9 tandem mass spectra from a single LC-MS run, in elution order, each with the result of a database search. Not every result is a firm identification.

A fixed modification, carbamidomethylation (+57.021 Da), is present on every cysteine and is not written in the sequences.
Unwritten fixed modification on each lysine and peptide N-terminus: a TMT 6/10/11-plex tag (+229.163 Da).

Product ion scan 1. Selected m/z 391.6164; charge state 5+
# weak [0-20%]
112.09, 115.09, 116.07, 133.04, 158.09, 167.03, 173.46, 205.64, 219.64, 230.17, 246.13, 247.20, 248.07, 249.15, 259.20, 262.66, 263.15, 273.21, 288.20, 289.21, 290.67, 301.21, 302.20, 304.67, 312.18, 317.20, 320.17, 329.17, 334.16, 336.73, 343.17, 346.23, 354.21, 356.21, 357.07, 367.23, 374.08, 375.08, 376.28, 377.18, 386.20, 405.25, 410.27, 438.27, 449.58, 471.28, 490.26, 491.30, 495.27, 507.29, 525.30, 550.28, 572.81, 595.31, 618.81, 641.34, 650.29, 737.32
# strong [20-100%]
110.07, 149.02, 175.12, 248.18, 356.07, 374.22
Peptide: not identified

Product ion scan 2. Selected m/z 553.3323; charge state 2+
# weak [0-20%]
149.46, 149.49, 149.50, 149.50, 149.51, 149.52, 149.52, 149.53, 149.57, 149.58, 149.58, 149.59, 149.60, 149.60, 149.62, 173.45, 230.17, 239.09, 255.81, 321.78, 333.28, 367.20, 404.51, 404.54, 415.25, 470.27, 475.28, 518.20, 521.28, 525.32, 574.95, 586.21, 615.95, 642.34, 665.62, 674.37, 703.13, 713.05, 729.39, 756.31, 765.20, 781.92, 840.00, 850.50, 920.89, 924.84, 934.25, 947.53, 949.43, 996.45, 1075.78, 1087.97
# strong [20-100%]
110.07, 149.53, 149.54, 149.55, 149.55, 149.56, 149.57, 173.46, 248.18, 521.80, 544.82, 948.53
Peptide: no confident match

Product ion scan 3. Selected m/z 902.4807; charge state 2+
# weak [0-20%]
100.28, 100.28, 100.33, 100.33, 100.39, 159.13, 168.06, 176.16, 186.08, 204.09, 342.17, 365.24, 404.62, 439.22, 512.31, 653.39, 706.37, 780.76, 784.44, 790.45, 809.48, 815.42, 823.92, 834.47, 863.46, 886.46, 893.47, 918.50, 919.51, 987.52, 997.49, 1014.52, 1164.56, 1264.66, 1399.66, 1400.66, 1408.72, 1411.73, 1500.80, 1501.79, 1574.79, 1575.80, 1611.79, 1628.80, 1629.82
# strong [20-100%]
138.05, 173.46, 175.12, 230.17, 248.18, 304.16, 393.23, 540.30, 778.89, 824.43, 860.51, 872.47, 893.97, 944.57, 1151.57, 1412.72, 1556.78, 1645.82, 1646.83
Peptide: unidentified

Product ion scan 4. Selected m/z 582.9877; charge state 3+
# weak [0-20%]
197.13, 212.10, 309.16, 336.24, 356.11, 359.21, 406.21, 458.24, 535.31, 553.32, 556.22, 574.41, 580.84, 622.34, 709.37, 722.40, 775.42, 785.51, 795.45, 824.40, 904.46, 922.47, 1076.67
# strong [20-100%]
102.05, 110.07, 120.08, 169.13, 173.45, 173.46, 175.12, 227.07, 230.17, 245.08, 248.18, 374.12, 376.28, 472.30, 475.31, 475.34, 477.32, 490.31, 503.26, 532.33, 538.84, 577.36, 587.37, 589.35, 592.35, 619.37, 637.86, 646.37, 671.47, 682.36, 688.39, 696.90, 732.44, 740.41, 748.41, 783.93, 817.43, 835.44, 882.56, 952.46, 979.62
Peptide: no peptide assigned

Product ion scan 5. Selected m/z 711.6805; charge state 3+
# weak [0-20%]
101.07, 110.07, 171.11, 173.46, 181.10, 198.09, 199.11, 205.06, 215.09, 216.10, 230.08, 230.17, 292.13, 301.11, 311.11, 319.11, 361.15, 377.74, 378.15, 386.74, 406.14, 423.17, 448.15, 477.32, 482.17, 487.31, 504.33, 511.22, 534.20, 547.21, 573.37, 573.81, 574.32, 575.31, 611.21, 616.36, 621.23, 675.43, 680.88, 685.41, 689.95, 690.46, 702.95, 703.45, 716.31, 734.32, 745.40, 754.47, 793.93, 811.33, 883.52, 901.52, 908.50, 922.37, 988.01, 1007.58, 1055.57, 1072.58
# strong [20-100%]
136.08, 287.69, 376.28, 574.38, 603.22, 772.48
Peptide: unassigned

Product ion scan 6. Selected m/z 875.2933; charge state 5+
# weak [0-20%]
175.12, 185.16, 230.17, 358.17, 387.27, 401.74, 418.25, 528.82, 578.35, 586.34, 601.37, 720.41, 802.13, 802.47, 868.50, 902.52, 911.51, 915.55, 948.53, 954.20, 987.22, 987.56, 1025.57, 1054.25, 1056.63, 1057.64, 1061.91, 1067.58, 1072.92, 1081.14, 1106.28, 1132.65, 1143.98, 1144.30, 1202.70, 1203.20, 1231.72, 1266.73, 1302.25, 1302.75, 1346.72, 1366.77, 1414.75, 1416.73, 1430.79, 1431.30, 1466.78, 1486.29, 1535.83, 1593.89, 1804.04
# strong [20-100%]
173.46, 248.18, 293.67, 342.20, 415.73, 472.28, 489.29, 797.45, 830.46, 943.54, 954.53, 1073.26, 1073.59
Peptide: no confident match

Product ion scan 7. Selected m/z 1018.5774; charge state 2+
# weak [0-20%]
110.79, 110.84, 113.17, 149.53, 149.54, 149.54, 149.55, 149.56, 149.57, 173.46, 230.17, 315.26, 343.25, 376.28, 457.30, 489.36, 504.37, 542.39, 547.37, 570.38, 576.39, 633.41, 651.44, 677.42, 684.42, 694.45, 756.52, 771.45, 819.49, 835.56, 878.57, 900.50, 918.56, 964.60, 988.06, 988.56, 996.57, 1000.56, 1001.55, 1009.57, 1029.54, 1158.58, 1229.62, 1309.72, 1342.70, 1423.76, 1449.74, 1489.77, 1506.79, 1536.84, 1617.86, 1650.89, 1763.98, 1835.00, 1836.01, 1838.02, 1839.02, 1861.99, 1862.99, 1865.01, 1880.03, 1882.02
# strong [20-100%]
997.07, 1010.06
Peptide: no peptide assigned

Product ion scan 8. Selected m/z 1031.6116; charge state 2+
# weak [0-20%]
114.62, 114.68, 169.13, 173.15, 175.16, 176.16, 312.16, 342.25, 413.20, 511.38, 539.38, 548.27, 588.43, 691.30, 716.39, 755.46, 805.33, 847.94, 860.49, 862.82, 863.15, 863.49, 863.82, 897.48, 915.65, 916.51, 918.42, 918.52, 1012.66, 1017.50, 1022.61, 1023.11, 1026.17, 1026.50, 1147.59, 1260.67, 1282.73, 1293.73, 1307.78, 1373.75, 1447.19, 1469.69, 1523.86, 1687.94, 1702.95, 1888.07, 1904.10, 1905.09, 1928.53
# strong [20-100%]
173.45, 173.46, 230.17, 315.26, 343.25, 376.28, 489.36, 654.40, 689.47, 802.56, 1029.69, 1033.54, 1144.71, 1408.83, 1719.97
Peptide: not identified

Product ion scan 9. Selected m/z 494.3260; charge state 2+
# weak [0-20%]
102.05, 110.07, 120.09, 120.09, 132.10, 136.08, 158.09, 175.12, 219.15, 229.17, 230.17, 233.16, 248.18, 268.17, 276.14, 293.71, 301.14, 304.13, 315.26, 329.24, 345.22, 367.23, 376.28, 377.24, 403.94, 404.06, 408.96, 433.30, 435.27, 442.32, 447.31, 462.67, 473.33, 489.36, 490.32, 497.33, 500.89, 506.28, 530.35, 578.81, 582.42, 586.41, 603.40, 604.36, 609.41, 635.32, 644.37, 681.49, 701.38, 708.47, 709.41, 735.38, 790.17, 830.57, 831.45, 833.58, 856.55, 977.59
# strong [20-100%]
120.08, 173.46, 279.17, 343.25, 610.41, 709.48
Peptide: no confident match

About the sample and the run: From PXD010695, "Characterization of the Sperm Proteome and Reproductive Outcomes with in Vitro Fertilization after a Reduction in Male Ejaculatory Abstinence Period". The sample comes from Homo sapiens. Recorded for this sample: material: sperm from semen; clinical group: normal. Proteolytic enzyme: trypsin. Data were collected with HCD fragmentation on Orbitrap Fusion.